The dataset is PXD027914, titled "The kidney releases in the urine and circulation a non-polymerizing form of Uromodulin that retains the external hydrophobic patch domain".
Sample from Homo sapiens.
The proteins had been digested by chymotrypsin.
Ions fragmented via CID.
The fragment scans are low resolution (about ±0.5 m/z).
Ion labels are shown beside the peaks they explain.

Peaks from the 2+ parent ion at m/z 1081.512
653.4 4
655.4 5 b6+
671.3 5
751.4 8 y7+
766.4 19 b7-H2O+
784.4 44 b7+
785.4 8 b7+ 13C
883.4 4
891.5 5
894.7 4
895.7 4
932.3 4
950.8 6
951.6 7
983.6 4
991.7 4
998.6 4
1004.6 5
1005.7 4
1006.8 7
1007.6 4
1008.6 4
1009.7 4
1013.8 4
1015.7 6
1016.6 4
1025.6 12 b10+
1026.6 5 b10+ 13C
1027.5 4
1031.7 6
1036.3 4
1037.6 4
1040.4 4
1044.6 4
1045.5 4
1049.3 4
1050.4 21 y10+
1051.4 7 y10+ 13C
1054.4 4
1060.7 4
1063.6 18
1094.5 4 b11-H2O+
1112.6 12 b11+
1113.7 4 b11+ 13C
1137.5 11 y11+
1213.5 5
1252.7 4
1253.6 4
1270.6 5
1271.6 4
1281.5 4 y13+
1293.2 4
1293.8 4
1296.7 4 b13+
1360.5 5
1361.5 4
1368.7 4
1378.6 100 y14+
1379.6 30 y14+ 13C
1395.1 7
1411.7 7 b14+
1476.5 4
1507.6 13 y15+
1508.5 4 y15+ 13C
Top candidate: TLLDVLEPGSSPSDPTDTGNF
Conf.: strong
Elemental formula: C93H144N22O37; Intensity explained: 61%; Organism: Homo sapiens; Observed mass: 2161.009 Da